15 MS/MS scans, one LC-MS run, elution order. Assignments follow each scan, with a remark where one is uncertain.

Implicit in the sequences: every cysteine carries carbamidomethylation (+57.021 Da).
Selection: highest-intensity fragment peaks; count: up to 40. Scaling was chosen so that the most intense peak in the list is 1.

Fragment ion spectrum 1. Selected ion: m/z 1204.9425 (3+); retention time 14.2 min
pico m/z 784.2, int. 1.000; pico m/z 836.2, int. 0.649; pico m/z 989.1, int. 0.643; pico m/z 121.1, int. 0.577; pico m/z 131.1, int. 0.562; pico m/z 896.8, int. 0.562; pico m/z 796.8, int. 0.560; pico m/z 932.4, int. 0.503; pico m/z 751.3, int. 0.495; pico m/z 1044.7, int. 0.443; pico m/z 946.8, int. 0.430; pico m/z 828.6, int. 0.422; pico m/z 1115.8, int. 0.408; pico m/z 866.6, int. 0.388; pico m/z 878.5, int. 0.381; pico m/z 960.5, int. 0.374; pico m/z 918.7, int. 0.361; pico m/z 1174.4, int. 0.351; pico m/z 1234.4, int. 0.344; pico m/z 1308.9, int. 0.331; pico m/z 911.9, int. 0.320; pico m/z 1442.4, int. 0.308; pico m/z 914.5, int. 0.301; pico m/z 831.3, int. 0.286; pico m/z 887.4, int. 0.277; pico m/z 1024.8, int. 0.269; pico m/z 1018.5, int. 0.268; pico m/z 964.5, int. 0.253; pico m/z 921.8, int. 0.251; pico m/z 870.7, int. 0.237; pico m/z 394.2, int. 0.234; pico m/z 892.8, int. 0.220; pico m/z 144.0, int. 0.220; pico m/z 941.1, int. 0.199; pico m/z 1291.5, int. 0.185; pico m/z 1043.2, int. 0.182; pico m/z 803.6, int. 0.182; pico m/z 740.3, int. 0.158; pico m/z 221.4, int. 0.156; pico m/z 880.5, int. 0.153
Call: no confident match
Precursor neutral mass: 3611.806 Da

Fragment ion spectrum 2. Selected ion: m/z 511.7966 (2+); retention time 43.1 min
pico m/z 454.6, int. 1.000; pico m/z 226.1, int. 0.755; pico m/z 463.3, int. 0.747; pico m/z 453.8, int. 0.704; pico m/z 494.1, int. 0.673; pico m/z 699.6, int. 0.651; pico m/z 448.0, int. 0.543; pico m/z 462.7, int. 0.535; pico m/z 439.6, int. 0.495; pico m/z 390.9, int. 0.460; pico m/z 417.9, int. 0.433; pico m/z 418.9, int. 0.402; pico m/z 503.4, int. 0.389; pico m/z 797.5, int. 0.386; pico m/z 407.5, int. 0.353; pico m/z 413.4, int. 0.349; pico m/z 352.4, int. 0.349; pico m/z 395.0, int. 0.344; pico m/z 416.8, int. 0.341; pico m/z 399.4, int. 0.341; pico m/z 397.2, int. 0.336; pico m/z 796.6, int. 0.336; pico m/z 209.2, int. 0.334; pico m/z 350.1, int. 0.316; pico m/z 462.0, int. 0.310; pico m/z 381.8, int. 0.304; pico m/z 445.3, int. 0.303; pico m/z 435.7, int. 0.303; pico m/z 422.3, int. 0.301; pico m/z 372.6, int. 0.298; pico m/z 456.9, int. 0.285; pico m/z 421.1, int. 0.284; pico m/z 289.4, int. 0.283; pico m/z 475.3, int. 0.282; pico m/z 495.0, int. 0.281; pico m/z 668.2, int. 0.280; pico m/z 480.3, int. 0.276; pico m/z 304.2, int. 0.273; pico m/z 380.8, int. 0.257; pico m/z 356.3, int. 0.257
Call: KPS(ph)TLLRK 25%; KPST(ph)LLRK 10%
The site of the modification is ambiguous.
Precursor neutral mass: 1021.579 Da
Fragment annotation, taking the likeliest candidate: 226.1 -> b2+, 304.2 -> b5++, 399.4 -> y6++, 448.0 -> y7++, 462.7 -> precursor-H3PO4++, 494.1 -> b4+, 495.0 -> b4+ iso1, 797.5 -> y6+

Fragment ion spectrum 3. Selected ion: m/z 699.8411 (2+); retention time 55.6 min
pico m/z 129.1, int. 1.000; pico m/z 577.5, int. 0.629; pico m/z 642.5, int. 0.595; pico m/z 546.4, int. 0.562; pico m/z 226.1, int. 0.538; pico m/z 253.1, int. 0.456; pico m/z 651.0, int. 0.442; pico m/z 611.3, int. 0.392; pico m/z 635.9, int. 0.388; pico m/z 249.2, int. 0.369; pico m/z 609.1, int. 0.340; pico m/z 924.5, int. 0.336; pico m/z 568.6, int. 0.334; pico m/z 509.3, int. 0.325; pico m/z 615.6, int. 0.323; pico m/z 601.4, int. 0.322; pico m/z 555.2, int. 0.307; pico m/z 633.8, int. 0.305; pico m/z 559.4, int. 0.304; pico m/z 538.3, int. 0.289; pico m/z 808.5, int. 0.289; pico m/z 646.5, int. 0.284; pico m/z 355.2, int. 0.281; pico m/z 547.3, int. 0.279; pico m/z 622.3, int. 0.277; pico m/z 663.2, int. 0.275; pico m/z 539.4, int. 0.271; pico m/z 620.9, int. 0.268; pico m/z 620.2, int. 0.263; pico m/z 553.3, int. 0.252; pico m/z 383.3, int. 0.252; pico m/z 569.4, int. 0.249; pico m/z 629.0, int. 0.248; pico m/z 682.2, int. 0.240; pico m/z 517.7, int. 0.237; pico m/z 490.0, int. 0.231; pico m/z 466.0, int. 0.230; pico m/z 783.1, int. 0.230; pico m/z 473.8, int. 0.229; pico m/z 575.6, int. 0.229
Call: LRIT(ph)SQENKTE 50%; LRITS(ph)QENKTE 40%
The site of the modification is ambiguous.
Precursor neutral mass: 1397.668 Da
Fragment annotation, taking the likeliest candidate: 249.2 -> y2+, 253.1 -> b2-NH3+, 355.2 -> a3+, 383.3 -> b3+, 546.4 -> b4-H2O+, 553.3 -> b5-H3PO4+, 577.5 -> b10-H3PO4++, 620.2 -> y5+, 651.0 -> precursor-H3PO4++, 924.5 -> b8-H3PO4+

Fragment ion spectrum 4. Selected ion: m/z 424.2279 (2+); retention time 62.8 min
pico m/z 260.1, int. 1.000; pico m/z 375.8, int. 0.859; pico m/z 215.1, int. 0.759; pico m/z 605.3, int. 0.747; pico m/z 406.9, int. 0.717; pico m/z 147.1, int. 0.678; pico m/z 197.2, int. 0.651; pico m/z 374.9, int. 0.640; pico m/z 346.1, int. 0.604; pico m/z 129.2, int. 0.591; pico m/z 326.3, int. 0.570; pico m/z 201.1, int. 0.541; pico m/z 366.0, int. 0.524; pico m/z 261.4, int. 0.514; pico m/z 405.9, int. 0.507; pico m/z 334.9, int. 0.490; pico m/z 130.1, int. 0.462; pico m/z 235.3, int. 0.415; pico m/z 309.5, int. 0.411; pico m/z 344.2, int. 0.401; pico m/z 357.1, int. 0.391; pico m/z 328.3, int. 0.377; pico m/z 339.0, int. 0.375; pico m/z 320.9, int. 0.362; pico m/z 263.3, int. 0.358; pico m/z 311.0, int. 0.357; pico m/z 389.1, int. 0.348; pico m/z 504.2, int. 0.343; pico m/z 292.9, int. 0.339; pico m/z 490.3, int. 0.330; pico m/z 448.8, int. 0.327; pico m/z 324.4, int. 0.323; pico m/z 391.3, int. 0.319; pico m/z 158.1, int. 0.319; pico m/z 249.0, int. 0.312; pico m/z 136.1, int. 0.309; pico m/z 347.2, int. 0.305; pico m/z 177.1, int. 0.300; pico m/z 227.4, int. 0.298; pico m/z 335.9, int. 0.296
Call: ELTEDLK 50%; LETEDIK 15%; TLEEDLK 15%
More than one peptide fits the precursor and some of the fragments.
Precursor neutral mass: 846.441 Da
Fragment annotation, taking the likeliest candidate: 147.1 -> y1+, 215.1 -> a2+, 260.1 -> y2+, 344.2 -> b3+, 504.2 -> y4+, 605.3 -> y5+

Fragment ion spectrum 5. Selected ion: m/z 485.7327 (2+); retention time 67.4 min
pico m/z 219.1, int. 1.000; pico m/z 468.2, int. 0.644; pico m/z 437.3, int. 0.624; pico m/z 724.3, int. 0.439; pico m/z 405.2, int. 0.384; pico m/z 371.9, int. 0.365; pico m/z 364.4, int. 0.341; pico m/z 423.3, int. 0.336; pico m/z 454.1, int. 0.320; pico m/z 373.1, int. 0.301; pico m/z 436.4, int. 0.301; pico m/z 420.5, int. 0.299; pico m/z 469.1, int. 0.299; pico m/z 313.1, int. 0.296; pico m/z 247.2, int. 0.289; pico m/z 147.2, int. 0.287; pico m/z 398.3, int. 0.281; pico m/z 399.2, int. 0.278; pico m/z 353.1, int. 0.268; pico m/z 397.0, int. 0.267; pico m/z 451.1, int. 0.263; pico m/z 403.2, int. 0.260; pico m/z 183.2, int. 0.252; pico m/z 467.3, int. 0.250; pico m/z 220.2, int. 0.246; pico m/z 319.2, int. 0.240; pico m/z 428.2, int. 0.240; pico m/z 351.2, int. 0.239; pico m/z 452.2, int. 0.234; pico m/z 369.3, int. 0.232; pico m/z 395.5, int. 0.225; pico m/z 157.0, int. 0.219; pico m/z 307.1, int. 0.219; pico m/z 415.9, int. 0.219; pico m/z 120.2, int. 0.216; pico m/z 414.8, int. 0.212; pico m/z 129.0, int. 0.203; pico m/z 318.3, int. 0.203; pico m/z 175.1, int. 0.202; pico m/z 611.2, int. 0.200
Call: FVLCGSCK 90%
Modified residues: only the fixed ones
Calculated mass: 969.4412 Da
Cleavages seen: 5 of 7
Precursor neutral mass: 969.451 Da
Fragment annotation: 129.0 -> y1-H2O+, 147.2 -> y1+, 219.1 -> a2+, 247.2 -> b2+, 307.1 -> y2+, 451.1 -> y4+, 611.2 -> y5+, 724.3 -> y6+

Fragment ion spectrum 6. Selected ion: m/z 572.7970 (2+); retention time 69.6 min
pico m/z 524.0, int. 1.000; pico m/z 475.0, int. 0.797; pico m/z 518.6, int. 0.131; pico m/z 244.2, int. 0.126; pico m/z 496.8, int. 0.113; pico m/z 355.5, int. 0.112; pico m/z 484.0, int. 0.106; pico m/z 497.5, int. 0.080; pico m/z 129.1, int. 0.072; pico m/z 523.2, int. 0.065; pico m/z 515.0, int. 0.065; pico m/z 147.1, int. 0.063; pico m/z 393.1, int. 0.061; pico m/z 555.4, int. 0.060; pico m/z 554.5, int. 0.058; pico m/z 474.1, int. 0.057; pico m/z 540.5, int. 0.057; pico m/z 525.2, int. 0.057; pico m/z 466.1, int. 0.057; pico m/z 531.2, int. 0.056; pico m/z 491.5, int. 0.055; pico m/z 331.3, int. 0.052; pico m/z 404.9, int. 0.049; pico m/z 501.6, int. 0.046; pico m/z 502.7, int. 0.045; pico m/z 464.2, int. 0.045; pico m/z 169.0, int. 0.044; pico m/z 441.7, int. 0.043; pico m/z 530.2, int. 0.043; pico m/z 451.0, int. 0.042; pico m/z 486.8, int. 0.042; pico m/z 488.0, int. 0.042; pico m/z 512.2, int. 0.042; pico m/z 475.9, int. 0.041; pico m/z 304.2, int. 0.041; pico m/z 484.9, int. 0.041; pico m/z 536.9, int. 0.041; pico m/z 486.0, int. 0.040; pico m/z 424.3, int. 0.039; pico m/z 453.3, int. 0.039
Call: no peptide assigned
Precursor neutral mass: 1143.579 Da

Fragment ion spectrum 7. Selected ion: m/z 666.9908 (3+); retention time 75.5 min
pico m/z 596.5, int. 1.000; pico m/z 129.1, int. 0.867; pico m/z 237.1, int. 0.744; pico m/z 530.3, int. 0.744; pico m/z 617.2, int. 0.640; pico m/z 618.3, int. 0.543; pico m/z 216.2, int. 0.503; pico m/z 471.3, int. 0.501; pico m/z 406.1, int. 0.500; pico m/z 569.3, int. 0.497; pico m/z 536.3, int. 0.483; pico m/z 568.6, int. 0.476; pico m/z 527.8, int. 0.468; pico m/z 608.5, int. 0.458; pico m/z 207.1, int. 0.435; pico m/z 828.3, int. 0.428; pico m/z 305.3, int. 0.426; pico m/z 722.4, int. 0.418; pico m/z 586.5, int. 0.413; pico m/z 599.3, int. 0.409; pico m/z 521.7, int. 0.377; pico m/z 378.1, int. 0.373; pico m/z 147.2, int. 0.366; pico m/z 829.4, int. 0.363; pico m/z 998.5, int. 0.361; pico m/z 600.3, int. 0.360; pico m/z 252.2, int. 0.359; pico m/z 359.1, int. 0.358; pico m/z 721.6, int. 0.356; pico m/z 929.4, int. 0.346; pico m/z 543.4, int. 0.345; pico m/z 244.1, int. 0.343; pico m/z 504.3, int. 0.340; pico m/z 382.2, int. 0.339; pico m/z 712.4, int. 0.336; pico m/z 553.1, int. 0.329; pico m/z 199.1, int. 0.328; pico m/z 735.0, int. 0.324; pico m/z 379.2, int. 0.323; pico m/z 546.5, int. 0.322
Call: TNEDASTLTQKLS(ph)PQASK 70%; TNEDAS(ph)TLTQKLSPQASK 10%; TNEDASTLT(ph)QKLSPQASK 10%; TNEDAST(ph)LTQKLSPQASK 5%
The site of the modification is ambiguous.
Precursor neutral mass: 1997.951 Da
Fragment annotation, taking the likeliest candidate: 129.1 -> y1-H2O+, 147.2 -> y1+, 216.2 -> b2+, 305.3 -> y3+, 530.3 -> y5+, 599.3 -> y6-H3PO4+, 735.0 -> y13++ or b14-H3PO4++, 828.3 -> y15++

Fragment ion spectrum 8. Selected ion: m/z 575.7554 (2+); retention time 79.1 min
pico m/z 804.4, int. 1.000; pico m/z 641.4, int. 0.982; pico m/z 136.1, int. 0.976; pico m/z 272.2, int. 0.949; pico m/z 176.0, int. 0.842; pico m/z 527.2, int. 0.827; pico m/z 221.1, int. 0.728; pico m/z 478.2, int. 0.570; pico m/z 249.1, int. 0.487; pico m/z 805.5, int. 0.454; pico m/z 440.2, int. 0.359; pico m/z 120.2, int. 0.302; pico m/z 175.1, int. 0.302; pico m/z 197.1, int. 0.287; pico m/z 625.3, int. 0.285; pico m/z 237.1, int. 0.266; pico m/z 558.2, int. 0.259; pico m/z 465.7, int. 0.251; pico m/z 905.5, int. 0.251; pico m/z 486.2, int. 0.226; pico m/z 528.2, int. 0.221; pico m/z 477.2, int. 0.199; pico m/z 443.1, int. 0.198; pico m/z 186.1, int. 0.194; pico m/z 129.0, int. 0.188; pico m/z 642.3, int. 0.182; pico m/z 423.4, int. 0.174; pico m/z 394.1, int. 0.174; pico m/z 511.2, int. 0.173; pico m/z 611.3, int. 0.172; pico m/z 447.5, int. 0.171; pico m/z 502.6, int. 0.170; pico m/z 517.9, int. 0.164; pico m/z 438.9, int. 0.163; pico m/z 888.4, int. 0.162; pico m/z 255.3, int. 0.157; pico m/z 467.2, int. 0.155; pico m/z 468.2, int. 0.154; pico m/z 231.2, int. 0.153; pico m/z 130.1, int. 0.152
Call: FTYNSVS(ph)PR 95%
Modified residues: phosphorylation on S7
Calculated mass: 1149.4856 Da
Cleavages seen: 5 of 8
Precursor neutral mass: 1149.496 Da
Fragment annotation: 136.1 -> Imm-Y, 175.1 -> y1+, 221.1 -> a2+, 231.2 -> b2-H2O+, 249.1 -> b2+, 272.2 -> y2+, 394.1 -> b3-H2O+, 440.2 -> y4-H3PO4+, 502.6 -> y8++, 625.3 -> y5+, 641.4 -> y6-H3PO4+, 642.3 -> y6-H3PO4+ iso1, 804.4 -> y7-H3PO4+, 805.5 -> y7-H3PO4+ iso1, 905.5 -> y8-H3PO4+

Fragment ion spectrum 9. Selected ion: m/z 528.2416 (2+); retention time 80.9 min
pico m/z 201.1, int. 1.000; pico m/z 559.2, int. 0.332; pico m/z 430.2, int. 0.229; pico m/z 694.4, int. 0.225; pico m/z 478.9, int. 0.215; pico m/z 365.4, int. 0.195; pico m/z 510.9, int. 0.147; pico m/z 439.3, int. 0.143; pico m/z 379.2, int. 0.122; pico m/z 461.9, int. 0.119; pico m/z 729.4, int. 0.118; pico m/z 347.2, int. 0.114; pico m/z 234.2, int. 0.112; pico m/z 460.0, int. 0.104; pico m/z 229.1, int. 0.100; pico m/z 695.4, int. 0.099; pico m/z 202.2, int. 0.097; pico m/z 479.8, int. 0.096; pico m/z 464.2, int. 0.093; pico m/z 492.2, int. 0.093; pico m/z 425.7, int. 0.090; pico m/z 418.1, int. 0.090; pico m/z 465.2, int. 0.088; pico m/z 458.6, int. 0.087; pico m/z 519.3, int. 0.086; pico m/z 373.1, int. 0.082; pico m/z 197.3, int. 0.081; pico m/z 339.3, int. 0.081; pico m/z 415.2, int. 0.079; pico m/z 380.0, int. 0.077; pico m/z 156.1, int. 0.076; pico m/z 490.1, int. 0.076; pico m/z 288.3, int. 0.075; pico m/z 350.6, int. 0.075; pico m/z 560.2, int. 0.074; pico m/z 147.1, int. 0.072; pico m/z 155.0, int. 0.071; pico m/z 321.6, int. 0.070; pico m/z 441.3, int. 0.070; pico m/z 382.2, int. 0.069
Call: DIST(ph)PDLSK 65%; DIS(ph)TPDLSK 25%
The site of the modification is ambiguous.
Precursor neutral mass: 1054.469 Da
Fragment annotation, taking the likeliest candidate: 147.1 -> y1+, 201.1 -> a2+, 229.1 -> b2+, 234.2 -> y2+, 321.6 -> y6-H3PO4++, 347.2 -> y3+, 365.4 -> y7-H3PO4++, 519.3 -> precursor-H2O++, 559.2 -> y5+, 560.2 -> y5+ iso1, 729.4 -> y7-H3PO4+

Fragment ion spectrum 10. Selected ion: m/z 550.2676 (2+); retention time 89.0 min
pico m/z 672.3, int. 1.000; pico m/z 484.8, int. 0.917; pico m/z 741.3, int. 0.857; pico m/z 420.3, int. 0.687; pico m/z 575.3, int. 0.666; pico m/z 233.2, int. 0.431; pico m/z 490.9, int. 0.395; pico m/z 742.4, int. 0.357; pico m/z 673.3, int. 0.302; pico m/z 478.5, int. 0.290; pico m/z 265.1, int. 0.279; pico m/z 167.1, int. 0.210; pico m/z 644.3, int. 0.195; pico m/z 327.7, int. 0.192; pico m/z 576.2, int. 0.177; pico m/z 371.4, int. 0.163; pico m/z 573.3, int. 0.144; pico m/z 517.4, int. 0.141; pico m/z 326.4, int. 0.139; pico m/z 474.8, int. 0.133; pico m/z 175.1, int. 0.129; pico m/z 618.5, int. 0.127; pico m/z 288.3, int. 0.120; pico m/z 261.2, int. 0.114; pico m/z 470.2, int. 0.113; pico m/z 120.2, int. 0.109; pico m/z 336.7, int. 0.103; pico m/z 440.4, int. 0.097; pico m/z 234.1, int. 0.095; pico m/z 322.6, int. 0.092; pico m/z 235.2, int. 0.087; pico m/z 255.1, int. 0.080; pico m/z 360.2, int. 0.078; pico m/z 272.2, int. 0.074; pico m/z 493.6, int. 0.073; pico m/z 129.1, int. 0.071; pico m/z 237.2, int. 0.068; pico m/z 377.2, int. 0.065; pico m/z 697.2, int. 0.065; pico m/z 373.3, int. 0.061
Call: LFPS(ph)PTTTR 98%
Modified residues: phosphorylation on S4
Calculated mass: 1098.5111 Da
Cleavages seen: 6 of 8
Precursor neutral mass: 1098.521 Da
Fragment annotation: 120.2 -> Imm-F, 175.1 -> y1+, 233.2 -> a2+, 261.2 -> b2+, 288.3 -> y5++, 360.2 -> y3-NH3+, 377.2 -> y3+, 420.3 -> y7++, 493.6 -> y8++, 575.3 -> y5+, 576.2 -> y5+ iso1, 644.3 -> y6-H3PO4+, 741.3 -> y7-H3PO4+, 742.4 -> y6+

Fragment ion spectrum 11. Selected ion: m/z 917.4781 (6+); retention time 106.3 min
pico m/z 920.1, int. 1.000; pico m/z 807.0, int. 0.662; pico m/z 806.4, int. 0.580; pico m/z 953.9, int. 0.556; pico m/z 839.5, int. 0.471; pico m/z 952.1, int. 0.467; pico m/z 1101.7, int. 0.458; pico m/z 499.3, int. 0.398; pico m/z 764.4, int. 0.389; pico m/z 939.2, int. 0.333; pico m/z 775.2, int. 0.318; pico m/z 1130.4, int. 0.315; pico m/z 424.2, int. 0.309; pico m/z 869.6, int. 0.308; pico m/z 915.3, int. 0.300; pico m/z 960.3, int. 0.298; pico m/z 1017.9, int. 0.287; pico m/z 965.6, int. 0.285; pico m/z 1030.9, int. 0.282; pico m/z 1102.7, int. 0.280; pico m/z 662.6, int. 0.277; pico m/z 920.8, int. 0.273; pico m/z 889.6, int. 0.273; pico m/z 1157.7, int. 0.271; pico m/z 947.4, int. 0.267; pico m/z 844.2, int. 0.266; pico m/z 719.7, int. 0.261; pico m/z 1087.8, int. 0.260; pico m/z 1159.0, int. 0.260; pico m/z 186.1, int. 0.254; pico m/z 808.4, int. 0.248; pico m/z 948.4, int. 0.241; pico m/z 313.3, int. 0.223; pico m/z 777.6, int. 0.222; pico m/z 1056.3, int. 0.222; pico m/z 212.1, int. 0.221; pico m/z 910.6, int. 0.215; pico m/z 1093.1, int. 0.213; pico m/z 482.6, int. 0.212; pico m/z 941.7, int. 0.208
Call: unassigned
Precursor neutral mass: 5498.825 Da

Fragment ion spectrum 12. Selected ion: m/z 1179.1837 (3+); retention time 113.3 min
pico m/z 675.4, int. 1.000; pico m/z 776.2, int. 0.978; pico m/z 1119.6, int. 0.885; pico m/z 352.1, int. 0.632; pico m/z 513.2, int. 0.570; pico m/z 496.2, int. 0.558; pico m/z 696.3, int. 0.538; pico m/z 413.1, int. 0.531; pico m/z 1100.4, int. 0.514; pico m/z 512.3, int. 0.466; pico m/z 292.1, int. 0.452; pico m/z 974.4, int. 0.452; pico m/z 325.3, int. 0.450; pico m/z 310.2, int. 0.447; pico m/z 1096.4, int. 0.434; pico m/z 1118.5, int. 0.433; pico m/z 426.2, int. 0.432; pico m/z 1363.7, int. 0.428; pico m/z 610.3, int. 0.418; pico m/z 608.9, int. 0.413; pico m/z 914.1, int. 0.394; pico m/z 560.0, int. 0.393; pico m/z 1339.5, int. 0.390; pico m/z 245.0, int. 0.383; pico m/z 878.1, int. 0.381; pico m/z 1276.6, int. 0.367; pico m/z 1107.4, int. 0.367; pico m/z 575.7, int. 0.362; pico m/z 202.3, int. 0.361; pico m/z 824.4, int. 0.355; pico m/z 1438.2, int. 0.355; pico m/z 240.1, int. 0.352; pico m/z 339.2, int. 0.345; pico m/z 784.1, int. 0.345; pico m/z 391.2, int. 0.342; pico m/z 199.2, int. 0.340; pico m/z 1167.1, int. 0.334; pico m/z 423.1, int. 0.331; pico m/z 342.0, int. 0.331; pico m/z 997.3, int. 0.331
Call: no confident match
Precursor neutral mass: 3534.529 Da

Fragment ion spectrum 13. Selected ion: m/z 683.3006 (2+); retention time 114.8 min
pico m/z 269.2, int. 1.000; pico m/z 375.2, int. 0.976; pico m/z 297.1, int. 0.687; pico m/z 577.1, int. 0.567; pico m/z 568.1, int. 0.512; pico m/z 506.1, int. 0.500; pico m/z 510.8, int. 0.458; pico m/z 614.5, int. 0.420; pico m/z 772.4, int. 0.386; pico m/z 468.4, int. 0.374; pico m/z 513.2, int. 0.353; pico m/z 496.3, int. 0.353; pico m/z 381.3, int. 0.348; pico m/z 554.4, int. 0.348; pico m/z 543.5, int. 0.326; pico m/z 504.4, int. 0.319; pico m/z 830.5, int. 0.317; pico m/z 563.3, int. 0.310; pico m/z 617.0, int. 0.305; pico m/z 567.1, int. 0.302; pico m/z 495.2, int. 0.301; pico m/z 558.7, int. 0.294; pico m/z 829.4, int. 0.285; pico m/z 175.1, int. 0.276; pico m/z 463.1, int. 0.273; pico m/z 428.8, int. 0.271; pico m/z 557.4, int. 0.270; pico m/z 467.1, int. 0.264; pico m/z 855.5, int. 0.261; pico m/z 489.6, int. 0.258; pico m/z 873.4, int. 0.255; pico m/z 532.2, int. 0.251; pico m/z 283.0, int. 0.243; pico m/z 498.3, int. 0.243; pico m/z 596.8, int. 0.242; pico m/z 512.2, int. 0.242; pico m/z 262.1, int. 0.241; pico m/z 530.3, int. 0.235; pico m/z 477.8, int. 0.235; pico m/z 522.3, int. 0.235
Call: NS(ph)LTNTS(ph)ILSR 75%; NS(ph)LTNT(ph)SILSR 20%
The site of the modification is ambiguous.
Precursor neutral mass: 1364.587 Da
Fragment annotation, taking the likeliest candidate: 175.1 -> y1+, 262.1 -> y2+, 297.1 -> b3-H3PO4+, 375.2 -> y3+, 496.3 -> b4+, 512.2 -> b5-H3PO4+, 557.4 -> y5-H3PO4+, 772.4 -> y7-H3PO4+, 873.4 -> y8-H3PO4+

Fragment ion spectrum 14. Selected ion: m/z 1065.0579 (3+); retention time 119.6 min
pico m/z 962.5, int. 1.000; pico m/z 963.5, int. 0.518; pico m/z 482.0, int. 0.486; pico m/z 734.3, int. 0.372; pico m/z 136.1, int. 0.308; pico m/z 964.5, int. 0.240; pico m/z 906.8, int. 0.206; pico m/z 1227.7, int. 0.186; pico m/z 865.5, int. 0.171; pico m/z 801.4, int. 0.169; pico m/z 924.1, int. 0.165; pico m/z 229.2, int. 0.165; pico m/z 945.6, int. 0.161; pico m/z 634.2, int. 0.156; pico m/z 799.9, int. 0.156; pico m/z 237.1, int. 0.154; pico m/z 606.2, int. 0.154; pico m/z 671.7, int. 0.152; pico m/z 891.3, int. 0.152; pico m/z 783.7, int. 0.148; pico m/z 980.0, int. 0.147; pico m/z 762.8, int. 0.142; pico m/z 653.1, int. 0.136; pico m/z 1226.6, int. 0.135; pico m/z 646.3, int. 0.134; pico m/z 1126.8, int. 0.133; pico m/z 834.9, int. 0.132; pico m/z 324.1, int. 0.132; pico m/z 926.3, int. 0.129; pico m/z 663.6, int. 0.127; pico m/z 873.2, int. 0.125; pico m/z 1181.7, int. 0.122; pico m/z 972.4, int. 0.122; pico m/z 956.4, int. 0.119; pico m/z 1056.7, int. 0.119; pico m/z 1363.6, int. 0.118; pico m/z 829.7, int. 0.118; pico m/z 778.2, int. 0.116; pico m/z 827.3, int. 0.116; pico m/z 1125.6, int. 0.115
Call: not identified
Precursor neutral mass: 3192.152 Da

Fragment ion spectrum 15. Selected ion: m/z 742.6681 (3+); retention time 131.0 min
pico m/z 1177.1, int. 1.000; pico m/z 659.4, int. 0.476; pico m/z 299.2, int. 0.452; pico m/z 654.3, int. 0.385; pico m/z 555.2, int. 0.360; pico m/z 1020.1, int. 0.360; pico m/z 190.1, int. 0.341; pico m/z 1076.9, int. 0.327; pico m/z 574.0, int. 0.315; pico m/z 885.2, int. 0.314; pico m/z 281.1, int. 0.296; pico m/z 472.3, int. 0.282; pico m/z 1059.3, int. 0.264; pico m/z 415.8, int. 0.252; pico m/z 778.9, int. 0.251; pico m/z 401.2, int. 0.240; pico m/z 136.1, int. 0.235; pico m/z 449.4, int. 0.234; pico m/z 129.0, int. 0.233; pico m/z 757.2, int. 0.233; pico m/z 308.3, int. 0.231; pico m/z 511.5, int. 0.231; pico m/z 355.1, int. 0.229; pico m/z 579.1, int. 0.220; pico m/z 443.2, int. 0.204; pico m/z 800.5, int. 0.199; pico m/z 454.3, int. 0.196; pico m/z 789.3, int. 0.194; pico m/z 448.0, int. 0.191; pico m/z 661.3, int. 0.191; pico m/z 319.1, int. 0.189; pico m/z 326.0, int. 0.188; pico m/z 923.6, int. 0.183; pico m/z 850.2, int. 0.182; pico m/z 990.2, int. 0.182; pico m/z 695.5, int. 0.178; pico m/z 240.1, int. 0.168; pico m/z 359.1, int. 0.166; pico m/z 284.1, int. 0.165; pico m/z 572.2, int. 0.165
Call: unassigned
Precursor neutral mass: 2224.982 Da

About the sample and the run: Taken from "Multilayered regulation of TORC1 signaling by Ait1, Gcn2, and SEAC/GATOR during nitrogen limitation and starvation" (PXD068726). Sample from Saccharomyces cerevisiae. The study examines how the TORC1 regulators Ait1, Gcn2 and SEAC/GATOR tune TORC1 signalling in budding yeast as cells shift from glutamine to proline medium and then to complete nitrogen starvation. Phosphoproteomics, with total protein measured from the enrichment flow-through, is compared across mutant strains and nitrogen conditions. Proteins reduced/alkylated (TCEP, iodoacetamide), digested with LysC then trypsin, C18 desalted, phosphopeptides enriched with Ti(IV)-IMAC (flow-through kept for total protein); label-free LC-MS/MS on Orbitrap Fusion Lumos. The digest was prepared with trypsin. The instrument used was Orbitrap Fusion Lumos. Fragments were measured at unit resolution, so match them within 0.5 m/z.